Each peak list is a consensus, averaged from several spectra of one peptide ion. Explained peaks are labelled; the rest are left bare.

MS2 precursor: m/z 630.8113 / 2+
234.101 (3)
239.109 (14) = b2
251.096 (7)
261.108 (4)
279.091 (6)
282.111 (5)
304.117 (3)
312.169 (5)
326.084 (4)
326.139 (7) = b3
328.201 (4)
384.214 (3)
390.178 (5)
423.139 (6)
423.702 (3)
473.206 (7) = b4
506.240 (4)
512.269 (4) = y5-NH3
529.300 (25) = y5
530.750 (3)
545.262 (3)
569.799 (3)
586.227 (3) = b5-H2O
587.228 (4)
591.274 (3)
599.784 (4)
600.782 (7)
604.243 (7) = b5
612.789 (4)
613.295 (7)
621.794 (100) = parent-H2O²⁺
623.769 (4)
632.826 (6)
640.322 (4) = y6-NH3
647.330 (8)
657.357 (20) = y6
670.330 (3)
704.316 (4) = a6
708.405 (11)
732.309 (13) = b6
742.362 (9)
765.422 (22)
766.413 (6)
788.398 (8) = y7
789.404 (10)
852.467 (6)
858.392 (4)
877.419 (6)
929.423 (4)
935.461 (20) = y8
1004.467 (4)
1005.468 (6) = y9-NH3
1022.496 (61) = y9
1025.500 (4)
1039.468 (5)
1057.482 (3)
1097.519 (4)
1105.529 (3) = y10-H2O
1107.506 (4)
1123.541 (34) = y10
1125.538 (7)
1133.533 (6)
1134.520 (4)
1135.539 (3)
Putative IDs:
- HTSFMQPAVSR (near certain, 99%)
Modified residues: none
Formula: C54H85N17O16S
Monoisotopic mass: 1259.6081 Da
Share of listed intensity explained: 58%
Order not fixed by the main ion series: P7-R11

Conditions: The origin of the sample is Zea mays. Note that fragmentation was by CID.